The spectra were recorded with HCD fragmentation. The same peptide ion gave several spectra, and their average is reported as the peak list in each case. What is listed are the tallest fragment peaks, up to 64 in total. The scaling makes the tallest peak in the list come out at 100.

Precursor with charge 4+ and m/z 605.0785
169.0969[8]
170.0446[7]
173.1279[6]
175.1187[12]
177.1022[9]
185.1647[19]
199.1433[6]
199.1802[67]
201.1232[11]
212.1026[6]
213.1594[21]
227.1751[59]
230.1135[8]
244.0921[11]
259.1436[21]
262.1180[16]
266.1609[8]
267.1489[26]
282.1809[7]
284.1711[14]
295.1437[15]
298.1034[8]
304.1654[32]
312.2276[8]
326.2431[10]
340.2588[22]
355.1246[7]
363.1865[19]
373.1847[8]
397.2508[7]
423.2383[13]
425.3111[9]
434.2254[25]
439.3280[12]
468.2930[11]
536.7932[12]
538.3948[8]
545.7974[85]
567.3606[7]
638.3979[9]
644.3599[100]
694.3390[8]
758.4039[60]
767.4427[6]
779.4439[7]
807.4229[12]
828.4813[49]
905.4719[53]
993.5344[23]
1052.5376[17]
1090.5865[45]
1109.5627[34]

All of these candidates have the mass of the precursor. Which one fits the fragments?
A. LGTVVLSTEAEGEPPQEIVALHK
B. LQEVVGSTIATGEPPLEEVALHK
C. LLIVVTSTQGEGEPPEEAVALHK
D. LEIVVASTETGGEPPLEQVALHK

Answer: C, LLIVVTSTQGEGEPPEEAVALHK. Ion matches (b and y): 4 for A, 4 for B, 13 for C and 4 for D.

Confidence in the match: 99%
Marked peaks: 545.7974 [y10++], 199.1802 [a2+], 227.1751 [b2+], 1090.5865 [y10+], 993.5344 [y9+], 340.2588 [b3+], 284.1711 [y2+], 439.3280 [b4+], 536.7932 [y10-H2O++], 468.2930 [y4+], 244.0921 [internal-GEG], 326.2431 [internal-LIV], 638.3979 [y6+], 425.3111 [internal-LIVV], 266.1609 [y2-H2O+], 694.3390 [y13-H2O++], 538.3948 [b5+], 312.2276 [internal-IVV], 567.3606 [y5+], 397.2508 [y3+], 767.4427 [y7+]